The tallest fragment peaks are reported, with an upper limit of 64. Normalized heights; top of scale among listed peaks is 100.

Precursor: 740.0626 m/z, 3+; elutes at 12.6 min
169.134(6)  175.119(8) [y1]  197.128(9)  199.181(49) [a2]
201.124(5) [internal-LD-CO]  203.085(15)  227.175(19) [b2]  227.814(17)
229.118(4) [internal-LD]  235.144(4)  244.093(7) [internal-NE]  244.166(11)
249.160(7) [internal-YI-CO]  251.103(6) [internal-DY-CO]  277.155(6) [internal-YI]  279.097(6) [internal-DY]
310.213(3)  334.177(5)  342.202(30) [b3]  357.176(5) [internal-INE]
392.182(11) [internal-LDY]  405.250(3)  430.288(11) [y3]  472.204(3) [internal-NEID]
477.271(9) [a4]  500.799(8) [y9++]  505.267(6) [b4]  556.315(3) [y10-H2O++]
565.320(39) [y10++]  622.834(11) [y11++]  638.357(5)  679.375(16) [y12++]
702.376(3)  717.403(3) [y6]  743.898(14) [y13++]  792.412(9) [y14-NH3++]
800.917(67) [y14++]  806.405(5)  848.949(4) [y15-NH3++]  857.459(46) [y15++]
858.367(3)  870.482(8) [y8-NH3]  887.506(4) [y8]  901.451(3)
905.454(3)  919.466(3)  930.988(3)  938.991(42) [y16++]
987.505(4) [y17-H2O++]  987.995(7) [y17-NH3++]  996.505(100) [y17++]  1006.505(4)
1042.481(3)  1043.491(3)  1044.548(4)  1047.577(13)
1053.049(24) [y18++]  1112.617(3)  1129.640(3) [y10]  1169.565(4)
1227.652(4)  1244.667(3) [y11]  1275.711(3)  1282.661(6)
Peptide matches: {"ILDYINEIDEIGIATDRVR": "99%"}
Modified residues: none
Monoisotopic mass: 2217.1641 Da
Error: +0.8 ppm
Explained intensity: 80%
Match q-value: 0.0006
Neutral mass: 2217.166 Da

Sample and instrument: Peptides were produced with trypsin as the protease. Measured on Orbitrap Exploris 240.